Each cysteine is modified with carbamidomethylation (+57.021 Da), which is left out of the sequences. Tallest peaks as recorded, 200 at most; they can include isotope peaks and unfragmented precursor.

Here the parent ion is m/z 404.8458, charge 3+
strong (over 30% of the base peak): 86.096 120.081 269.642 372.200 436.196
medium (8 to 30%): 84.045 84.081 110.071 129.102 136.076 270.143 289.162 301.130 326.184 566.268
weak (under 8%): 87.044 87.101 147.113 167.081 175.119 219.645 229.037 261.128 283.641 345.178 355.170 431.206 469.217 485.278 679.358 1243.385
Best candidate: YHVS[+79.9663]PLM[+15.9949]NR (confidence 99%)
Modifications: phosphorylation on S4 and oxidation on M7; Molecular formula: C49H78N15O17PS; Theoretical neutral mass: 1211.5158 Da; Precursor mass error: -0.2 ppm; Share of listed intensity explained: 47%; Backbone bonds with an ion: 4 of 8; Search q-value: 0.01; Taxon: Caenorhabditis elegans; Measured neutral mass: 1211.516 Da; Order taken from the database: Y1-H2, V3-L6
Ion assignments:
* 175.119 = y1
* 289.162 = y2
* 436.196 = y3
* 301.130 = b2
* 469.217 = b4-H3PO4
* 566.268 = b5-H3PO4
* 283.641 = b5-H3PO4++
* 679.358 = b6-H3PO4
* 372.200 = a3
* 261.128 = LM[+15.9949] internal
* 86.096 = imm. L/I
* 110.071 = imm. H
* 136.076 = imm. Y
* 87.101 = imm. L/I iso1

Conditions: The sample was taken from Caenorhabditis elegans. Conditions of this sample: material: whole animals, neuronal proteins labelled by TurboID; genotype: pan-neuronal pkc-1(A160E) gain of function; pan-neuronal TurboID; time: young adult; extract: streptavidin-enriched proteins, phosphopeptides. Digestion: trypsin. Data were collected with HCD fragmentation on Q Exactive HF.